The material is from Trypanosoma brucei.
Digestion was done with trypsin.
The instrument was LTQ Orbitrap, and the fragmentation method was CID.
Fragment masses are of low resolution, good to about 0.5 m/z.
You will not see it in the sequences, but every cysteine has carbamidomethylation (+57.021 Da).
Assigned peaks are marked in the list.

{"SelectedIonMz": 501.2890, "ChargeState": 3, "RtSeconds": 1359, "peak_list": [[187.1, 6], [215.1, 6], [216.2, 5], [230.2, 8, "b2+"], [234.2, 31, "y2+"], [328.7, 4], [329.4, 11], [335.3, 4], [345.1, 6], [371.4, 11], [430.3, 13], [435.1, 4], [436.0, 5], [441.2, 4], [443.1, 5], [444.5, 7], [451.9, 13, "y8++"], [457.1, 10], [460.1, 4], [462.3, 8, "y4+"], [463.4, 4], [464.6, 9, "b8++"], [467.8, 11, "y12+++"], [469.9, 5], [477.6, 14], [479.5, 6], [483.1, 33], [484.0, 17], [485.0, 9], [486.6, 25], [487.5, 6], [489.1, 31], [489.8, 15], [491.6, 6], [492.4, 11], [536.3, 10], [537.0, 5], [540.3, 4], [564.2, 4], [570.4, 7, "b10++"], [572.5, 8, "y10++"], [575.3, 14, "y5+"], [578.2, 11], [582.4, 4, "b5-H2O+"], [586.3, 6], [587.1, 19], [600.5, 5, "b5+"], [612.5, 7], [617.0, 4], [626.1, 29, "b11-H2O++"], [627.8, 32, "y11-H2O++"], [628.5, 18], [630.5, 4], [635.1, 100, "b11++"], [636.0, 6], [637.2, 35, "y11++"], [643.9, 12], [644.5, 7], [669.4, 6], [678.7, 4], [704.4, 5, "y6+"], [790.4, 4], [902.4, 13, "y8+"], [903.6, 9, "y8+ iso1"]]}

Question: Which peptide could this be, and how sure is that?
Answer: TKEKLPTELVESK
Assignment confidence: firm

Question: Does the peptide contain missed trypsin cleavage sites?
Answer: The enzyme failed to cut after K2 and K4, giving a count of 2.

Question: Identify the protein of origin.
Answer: Thimet oligopeptidase A, putative (Tb07.8P12.250, Q57U35), residues 527 to 539.

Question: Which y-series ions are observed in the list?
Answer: y2, y4, y5, y6, y8, y10, y11 and y12.

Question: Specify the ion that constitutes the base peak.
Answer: m/z 635.1 is labelled b11++, which refers to the first 11 residues (TKEKLPTELVE), charge 2+.